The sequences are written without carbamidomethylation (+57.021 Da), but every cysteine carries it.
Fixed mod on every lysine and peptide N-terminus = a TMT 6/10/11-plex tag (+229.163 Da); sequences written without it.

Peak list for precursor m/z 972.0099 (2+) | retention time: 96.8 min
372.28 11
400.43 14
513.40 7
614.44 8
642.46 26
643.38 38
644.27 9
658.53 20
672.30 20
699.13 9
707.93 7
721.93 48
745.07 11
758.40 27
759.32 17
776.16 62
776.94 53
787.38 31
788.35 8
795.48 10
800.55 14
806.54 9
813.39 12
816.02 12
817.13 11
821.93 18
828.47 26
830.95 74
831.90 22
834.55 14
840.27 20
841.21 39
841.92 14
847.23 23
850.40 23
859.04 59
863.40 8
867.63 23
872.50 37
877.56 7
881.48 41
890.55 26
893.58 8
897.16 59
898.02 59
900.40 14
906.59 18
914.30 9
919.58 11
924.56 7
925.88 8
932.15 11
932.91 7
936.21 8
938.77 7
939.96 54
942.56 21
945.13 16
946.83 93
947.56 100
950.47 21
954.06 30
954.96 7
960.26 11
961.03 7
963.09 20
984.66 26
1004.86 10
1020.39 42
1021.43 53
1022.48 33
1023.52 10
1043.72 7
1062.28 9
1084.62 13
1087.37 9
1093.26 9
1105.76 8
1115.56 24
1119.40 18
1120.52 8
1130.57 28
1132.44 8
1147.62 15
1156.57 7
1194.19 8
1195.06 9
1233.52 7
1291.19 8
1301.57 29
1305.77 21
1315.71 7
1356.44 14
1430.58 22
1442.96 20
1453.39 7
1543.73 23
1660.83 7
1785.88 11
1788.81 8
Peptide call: GIIEGERYPVVMSTY
Confidence: 0.99
Modified residues: only the fixed ones; Error: -1.1 ppm; Bond coverage: 10 of 14; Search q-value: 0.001; Protein's organism: Homo sapiens; Observed mass: 1942.005 Da; Order not shown by the fragments: G1-I2, G5-E6, P9-V11
Assigned peaks:
- 1115.56: y9
- 1301.57: y11
- 1430.58: y12
- 1543.73: y13
- 400.43: b2
- 513.40: b3
- 642.46: b4
- 828.47: b6
- 984.66: b7
- 1147.62: b8
- 1442.96: b11
- 721.93: b11^2
- 787.38: b12^2
- 1660.83: b13
- 830.95: b13^2
- 881.48: b14^2
- 1130.57: b8-NH3
- 372.28: a2
- 614.44: a4
- 800.55: a6
- 1315.71: a10
- 963.09: p-H2O^2

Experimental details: Biological source: Homo sapiens. Experimental condition: fraction: 2. Protease used: trypsin. Tandem mass spectra were obtained on Orbitrap Fusion Lumos by means of CID fragmentation. MS2 resolution: low (0.5 m/z tolerance).